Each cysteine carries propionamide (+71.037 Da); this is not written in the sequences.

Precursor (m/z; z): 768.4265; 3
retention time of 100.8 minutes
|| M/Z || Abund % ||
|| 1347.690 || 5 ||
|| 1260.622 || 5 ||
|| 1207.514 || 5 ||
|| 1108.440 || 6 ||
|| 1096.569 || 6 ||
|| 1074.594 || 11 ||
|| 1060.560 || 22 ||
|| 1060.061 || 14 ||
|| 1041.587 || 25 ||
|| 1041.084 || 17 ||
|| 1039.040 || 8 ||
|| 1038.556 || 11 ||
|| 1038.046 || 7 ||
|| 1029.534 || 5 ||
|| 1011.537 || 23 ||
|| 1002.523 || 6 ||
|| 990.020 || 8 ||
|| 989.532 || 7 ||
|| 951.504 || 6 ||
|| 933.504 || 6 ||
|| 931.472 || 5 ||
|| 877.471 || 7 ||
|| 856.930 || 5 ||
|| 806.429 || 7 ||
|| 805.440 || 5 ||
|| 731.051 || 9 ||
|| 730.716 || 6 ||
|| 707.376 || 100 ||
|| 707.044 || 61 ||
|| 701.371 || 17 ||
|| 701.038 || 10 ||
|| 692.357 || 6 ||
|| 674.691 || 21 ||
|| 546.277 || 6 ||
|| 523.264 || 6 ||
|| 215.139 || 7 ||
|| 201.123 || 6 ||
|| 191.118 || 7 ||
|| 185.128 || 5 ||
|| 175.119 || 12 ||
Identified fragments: -
Interpretation: unidentified

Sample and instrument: Sample species: Homo sapiens. Whole-cell lysates of DIPG cells immunoprecipitated with anti-Flag affinity gel, eluates run on SDS-PAGE, Coomassie-stained bands excised, in-gel digested and analysed by LC-MS/MS on a Q Exactive HF; database search against human UniProt at 1% FDR. Sample details: material: anti-Flag immunoprecipitate from whole-cell lysate; extract: Flag affinity pull-down, SDS-PAGE gel bands. The proteins had been digested by trypsin. Instrument: Q Exactive HF (fragmentation by HCD).